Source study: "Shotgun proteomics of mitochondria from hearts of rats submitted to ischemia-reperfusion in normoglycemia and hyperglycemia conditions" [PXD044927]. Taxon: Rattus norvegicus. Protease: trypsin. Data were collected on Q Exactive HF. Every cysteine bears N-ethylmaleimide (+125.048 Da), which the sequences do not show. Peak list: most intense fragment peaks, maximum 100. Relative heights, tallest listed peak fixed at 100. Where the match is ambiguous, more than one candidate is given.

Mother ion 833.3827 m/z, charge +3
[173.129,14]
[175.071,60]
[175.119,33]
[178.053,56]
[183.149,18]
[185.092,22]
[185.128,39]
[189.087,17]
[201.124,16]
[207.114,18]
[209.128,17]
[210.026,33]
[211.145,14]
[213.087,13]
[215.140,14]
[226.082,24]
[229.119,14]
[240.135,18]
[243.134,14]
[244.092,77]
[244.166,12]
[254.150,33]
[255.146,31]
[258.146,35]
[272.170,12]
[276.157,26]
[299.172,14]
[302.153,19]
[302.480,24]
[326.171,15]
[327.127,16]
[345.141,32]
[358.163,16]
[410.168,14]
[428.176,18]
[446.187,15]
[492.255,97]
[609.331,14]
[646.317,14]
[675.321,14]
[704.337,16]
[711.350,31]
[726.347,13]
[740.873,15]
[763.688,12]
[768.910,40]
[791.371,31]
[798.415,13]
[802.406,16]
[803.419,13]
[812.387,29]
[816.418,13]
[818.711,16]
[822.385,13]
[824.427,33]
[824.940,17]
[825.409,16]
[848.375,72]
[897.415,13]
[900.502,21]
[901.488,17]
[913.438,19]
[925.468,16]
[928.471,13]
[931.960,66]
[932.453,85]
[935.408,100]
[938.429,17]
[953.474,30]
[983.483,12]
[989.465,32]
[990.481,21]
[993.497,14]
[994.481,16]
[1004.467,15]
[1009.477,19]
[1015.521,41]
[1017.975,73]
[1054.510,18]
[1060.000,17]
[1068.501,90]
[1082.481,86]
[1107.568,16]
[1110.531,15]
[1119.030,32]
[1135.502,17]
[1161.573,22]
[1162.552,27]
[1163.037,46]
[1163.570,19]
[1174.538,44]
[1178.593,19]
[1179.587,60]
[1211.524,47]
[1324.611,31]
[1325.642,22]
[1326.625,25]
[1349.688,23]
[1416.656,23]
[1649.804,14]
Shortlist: {"SSSTTGDGRPLDIEFSGSCSLEK": 0.99}
Chemical formula: C103H164N28O42S; Explained intensity: 40%; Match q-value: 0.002; Measured neutral mass: 2497.126 Da
Ions assigned: 175.071 -> b_2; 244.092 -> b_3-H2O; 258.146 -> y_2-H2O; 276.157 -> y_2; 326.171 -> int PLD; 345.141 -> b_4-H2O; 358.163 -> int DIE; 446.187 -> b_5-H2O; 704.337 -> y_5; 791.371 -> y_6; 848.375 -> y_7; 931.960 -> y_16 2+; 935.408 -> y_8; 989.465 -> y_17 2+; 1009.477 -> y_18-NH3 2+; 1017.975 -> y_18 2+; 1060.000 -> y_19-NH3 2+; 1068.501 -> y_19 2+; 1082.481 -> y_9; 1110.531 -> y_20-NH3 2+; 1119.030 -> y_20 2+; 1162.552 -> y_21 2+; 1174.538 -> b_12; 1211.524 -> y_10; 1324.611 -> y_11; 1416.656 -> b_14; 1649.804 -> y_14